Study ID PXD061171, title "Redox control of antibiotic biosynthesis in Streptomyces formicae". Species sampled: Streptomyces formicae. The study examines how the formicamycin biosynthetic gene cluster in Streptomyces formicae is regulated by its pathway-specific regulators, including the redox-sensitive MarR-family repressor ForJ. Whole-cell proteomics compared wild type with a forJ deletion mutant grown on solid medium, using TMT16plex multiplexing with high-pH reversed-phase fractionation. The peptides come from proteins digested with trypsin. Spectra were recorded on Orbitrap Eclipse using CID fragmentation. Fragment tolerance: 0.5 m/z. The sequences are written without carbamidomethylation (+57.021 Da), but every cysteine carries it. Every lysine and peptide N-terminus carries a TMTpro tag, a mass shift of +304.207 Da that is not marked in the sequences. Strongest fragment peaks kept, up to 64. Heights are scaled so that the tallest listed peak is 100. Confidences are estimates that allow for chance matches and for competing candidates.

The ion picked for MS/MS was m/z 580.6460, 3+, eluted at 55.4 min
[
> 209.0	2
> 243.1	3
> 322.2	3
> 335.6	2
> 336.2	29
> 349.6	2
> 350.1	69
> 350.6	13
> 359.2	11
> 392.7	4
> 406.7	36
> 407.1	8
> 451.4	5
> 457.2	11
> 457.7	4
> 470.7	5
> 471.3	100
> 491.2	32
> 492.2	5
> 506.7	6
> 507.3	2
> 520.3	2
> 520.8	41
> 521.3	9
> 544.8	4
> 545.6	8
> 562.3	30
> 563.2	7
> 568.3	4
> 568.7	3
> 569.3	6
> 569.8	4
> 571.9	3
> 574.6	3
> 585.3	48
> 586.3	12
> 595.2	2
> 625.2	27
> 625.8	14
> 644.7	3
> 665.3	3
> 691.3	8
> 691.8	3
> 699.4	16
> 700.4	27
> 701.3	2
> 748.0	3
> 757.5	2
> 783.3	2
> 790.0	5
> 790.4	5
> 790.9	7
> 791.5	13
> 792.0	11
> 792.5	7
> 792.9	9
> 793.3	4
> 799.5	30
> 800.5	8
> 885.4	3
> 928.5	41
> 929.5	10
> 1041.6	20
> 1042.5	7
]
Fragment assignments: 359.2 is y3, 585.3 is y5, 700.4 is y6, 799.5 is y7, 928.5 is y8, 1041.6 is y9, 625.2 is y11++, 491.2 is b2, 562.3 is b3, 699.4 is b4, 350.1 is b4++, 406.7 is b5++, 471.3 is b6++, 520.8 is b7++, 691.3 is b10++, 748.0 is b11++, 568.3 is y5-NH3, 492.2 is b2 isotope, 563.2 is b3 isotope, 586.3 is y5 isotope, 701.3 is y6 isotope, 800.5 is y7 isotope, 929.5 is y8 isotope, 1042.5 is y9 isotope
Best hit: GEAHLEVDPEIAR
Confidence in the match: highly likely
Modified residues: only the fixed ones; Calculated mass: 1738.9175 Da; Error: -0.7 ppm; Cleavages seen: 9 of 12; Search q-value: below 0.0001; Neutral mass: 1738.916 Da